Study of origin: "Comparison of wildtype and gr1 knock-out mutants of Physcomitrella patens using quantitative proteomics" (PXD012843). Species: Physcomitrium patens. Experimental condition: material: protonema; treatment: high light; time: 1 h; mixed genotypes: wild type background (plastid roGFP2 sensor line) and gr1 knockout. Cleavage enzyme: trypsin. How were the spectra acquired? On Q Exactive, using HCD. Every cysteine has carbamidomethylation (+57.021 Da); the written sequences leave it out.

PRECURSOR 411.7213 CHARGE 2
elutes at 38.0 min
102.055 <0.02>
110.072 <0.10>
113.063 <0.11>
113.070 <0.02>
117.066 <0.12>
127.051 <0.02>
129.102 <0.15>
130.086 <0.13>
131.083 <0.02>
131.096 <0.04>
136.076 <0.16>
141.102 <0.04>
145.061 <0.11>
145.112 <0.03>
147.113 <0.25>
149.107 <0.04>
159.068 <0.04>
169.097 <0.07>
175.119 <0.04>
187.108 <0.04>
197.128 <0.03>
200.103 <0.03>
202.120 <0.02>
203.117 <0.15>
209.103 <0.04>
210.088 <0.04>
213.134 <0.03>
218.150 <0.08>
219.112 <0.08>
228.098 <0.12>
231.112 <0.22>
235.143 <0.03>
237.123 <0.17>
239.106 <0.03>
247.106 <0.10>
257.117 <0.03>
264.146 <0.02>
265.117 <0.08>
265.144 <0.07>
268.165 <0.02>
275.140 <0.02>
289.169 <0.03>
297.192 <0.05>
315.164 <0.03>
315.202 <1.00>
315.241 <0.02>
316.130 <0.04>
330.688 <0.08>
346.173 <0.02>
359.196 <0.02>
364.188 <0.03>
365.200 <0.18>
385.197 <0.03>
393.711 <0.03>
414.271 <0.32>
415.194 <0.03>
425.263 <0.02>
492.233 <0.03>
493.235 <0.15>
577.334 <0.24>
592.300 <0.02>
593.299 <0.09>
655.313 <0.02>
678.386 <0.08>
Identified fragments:
147.113: y1 +K
218.150: y2 +A
315.202: y3 +P
414.271: y4 +V
577.334: y5 +Y
289.169: y5^2
678.386: y6 +T
145.061: b2 +GS
129.102: y1-H2O
130.086: y1-NH3
297.192: y3-H2O
330.688: y6-H2O^2
127.051: b2-H2O
228.098: b3-H2O
117.066: a2
141.102: internal PA-CO
169.097: internal PA
197.128: internal VP
237.123: internal TY-CO
247.106: internal TY-H2O
265.117: internal TY
268.165: internal VPA
346.173: internal TYV-H2O
364.188: internal TYV
136.076: imm(Y)
Peptide candidates:
- GSTYVPAK (99%)
Modifications: none
Calculated monoisotopic mass: 821.4283 Da
Matched intensity: 64%
Source protein: GST N-terminal domain-containing protein (LOC112280458, A0A2K1KUA5)
Precursor neutral mass: 821.428 Da
Stretches of unproven order: G1-S2